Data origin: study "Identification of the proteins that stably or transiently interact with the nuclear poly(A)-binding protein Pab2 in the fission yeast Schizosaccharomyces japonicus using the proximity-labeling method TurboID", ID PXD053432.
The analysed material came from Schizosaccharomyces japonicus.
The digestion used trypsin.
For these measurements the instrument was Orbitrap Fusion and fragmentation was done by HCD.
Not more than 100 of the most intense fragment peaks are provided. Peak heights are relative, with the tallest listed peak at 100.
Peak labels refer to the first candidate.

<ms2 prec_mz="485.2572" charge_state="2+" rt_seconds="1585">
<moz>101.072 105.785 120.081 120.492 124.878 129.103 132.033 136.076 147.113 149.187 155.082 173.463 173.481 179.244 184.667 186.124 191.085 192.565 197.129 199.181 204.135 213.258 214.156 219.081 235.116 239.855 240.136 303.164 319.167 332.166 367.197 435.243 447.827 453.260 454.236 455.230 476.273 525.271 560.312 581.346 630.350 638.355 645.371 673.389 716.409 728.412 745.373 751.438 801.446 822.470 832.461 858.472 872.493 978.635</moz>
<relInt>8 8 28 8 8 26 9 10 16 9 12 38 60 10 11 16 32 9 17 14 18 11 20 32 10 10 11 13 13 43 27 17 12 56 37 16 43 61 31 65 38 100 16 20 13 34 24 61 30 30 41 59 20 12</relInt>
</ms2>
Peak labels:
mz,ion
147.113,y1
204.135,y2
367.197,y3
454.236,y4
525.271,y5
638.355,y6
751.438,y7
822.470,y8
219.081,b2
332.166,b3
129.103,y1-H2O
186.124,y2-H2O
155.082,b2-CH4SO
191.085,a2
453.260,precursor-CH4SO++
136.076,imm(Y)
Proposed peptide: M[Oxidation]ALIASYGK
Assignment confidence: 0.99
Error: -0.3 ppm; Explained intensity: 41%; Cleavages seen: 8 of 8; Species: Schizosaccharomyces japonicus; Neutral mass: 968.500 Da